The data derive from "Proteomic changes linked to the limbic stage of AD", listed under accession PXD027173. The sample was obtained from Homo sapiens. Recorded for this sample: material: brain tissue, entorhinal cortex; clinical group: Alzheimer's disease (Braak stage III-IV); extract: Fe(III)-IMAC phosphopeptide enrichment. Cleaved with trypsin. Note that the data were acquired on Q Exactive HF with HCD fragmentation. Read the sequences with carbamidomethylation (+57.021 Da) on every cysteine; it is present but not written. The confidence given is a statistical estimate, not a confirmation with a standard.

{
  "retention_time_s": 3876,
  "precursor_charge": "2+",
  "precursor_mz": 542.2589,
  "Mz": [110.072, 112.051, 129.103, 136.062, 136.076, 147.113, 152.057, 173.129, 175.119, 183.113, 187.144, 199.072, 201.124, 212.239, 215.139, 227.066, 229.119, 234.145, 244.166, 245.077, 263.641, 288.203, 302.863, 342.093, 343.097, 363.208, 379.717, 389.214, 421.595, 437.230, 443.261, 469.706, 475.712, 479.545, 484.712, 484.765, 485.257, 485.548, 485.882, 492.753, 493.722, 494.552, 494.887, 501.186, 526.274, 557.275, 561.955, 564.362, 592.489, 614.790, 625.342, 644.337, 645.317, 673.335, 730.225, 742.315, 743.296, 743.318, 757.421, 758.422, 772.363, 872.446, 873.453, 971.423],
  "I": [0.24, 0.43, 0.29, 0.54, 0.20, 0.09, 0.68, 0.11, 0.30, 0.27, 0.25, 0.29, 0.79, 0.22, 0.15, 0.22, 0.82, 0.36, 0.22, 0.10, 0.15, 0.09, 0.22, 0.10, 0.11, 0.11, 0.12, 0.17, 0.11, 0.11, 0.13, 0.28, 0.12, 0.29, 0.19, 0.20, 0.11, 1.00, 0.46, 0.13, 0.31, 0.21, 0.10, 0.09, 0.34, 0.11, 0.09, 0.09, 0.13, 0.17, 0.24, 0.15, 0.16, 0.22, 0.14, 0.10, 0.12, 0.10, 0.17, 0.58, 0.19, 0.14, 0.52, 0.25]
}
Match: LDLSNVQS[+79.9663]K (moderate, 75%); LDLS[+79.9663]NVQSK (very weak, 25%)
Protein match: Microtubule-associated protein tau (MAPT, P10636)
Position in protein: 599-607
Organism: Homo sapiens
Neutral mass: 1082.503 Da
Ions assigned for the leading candidate: y1-H2O (129.10), y1 (147.11), a2 (201.12), b2 (229.12), y4-H3PO4 (443.26), y6-H3PO4 (644.34), y6 (742.32), y7-H3PO4 (757.42), y8-H3PO4 (872.45)